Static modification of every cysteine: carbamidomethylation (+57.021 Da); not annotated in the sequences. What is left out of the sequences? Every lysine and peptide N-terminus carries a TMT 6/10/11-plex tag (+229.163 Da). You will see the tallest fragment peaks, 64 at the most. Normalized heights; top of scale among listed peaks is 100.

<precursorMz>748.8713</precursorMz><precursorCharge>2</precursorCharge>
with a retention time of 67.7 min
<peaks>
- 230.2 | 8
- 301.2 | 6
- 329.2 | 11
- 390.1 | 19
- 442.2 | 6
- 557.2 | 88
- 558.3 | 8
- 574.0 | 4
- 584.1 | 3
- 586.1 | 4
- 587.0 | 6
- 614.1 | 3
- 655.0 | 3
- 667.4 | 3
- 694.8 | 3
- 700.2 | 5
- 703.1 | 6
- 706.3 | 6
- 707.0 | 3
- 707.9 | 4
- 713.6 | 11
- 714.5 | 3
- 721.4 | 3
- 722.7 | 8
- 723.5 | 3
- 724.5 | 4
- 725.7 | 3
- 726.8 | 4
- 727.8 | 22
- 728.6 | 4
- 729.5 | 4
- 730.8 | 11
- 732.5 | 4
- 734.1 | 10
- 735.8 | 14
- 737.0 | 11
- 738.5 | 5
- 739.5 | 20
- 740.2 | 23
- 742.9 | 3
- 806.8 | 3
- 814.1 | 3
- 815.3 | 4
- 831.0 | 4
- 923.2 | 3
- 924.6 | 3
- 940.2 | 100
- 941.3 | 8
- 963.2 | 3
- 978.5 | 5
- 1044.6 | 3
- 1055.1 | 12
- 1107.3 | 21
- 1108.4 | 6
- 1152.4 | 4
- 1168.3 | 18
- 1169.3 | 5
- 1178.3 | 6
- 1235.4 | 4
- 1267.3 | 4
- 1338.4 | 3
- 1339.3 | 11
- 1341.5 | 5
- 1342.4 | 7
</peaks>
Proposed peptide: VIDGCGFEAGSR
Match confidence: 99%
Lower-ranked matches: none in contention
Modified residues: only the fixed ones | Chemical formula: C60[13C]4H102N17[15N]O21S | Error: -0.8 ppm | Share of listed intensity explained: 56% | Order not fixed by the main ion series: C5-E8, S11-R12
Ion assignments: [(390.1, "y4"), (940.2, "y9"), (1055.1, "y10"), (1168.3, "y11"), (329.2, "b1"), (442.2, "b2"), (557.2, "b3"), (614.1, "b4"), (1107.3, "b8"), (1178.3, "b9"), (1235.4, "b10"), (923.2, "y9-NH3"), (586.1, "a4"), (739.5, "p-H2O++"), (558.3, "b3 isotope"), (941.3, "y9 isotope"), (1108.4, "b8 isotope"), (1169.3, "y11 isotope")]

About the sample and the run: The specimen is from Mus musculus. The peptides come from proteins digested with trypsin. Fragmentation method: CID. Fragment masses are of low resolution, good to about 0.5 m/z.